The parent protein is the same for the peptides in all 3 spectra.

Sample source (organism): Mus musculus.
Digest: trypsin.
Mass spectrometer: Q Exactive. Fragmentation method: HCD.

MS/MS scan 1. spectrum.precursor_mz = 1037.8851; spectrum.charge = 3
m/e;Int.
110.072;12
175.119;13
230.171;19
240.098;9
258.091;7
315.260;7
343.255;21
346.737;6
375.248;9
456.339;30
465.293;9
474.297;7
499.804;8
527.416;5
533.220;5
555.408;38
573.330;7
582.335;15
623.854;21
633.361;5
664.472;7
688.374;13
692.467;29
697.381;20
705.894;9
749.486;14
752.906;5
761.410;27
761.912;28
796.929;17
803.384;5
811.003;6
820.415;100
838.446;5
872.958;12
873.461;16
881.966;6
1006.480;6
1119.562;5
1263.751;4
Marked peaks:
H immonium 110.072
y1+ 175.119
cleaved tag 230.171
int PC[+57.0215] 258.091
a1+ 315.260
b1+ 343.255
b4++ 346.737
b5++ 375.248
b2+ 456.339
b7-H2O++ 465.293
b7++ 474.297
a3+ 527.416
int PC[+57.0215]FQ 533.220
b3+ 555.408
b9-H2O++ 573.330
b9++ 582.335
b10-H2O++ 623.854
a4+ 664.472
b11-H2O++ 688.374
b4+ 692.467
b11++ 697.381
b5+ 749.486
b12++ 761.410
b12++ iso1 761.912
b13++ 796.929
y6-NH3+ 803.384
y6+ 820.415
b14-H2O++ 838.446
b15-H2O++ 881.966
y8+ 1006.480
y9+ 1119.562
Interpretation: [+229.1629]-LLVHGPTSETEQATSVLLADPC[+57.0215]FQLR
Certainty: 99%
Not ruled out: -

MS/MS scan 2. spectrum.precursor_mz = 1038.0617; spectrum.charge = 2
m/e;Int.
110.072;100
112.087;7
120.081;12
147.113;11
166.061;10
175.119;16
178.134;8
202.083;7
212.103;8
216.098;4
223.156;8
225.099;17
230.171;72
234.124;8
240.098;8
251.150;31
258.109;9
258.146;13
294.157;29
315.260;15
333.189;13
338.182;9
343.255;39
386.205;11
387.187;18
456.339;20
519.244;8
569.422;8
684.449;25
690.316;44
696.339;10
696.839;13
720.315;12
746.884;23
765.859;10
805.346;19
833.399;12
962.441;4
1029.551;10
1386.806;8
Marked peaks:
R-NH3 immonium 112.087
y1+ 175.119
cleaved tag 230.171
int GEA-H2O 240.098
int GEA 258.109
a1+ 315.260
y3+ 333.189
b1+ 343.255
b2+ 456.339
b3+ 569.422
b4+ 684.449
y7+ 690.316
y11++ 696.339
y11++ iso1 696.839
y8+ 805.346
parent-NH3++ 1029.551
Interpretation: [+229.1629]-LLLDNK[+229.1629]DDNGGEASR
Certainty: 99%
Not ruled out: -

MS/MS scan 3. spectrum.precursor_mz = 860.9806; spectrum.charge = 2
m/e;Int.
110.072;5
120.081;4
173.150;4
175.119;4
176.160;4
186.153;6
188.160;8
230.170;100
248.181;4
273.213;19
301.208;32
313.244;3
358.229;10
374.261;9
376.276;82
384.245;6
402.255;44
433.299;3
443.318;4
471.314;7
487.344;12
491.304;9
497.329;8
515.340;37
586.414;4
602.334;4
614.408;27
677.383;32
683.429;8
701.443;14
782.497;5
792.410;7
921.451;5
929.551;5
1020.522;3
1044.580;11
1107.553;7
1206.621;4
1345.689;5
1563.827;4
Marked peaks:
cleaved tag 230.170
a1+ 273.213
b1+ 301.208
a2+ 374.261
y1+ 376.276
b2-H2O+ 384.245
b2+ 402.255
a3+ 487.344
y2+ 491.304
b3-H2O+ 497.329
b3+ 515.340
a4+ 586.414
b4+ 614.408
y3+ 677.383
b5-H2O+ 683.429
b5+ 701.443
b6-H2O+ 782.497
y4+ 792.410
y5+ 921.451
b7+ 929.551
y6+ 1020.522
b8+ 1044.580
y7+ 1107.553
y8+ 1206.621
b10+ 1345.689
Interpretation: [+229.1629]-ATIVSVEDWDK[+229.1629]
Certainty: 99%
Not ruled out: -

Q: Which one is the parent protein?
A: E3 ubiquitin-protein ligase RNF123 (Rnf123, Q5XPI3).

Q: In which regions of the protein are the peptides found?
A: LLLDNKDDNGGEASR (510-524), LLVHGPTSETEQATSVLLADPCFQLR (1159-1184), ATIVSVEDWDK (1293-1303).

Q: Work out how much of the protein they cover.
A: 52 of 1314 residues (4%).